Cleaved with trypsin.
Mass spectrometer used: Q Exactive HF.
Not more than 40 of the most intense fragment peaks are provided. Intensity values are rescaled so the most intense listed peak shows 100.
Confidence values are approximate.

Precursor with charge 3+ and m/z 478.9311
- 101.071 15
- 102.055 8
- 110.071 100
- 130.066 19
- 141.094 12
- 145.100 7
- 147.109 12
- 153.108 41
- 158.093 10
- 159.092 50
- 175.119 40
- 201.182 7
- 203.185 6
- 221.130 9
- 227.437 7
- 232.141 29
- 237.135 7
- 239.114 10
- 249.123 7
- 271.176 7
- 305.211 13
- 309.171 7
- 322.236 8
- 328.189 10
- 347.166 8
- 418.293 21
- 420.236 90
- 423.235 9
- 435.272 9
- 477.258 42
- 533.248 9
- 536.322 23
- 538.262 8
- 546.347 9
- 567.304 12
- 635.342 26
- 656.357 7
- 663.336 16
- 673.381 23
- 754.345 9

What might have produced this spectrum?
{"(+304.21)-N(+0.98)GWVHTFIR": "very high, 99%"}

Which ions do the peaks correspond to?
175.119 = y1, 435.272 = y3, 536.322 = y4, 673.381 = y5, 420.236 = b1, 477.258 = b2, 663.336 = b3, 158.093 = y1-NH3, 271.176 = y2-NH3, 656.357 = y5-NH3, 328.189 = y5-H2O^2, 635.342 = a3, 221.130 = TF-CO internal, 237.135 = VH internal, 239.114 = HT internal, 249.123 = TF internal, 110.071 = imm H, 159.092 = imm W, 305.211 = whole tag

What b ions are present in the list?
b1, b2 and b3.

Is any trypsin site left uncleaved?
Count: 0.

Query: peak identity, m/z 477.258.
The peak at m/z 477.258 is the ion b2, which here means the first 2 residues (NG), charge 1+.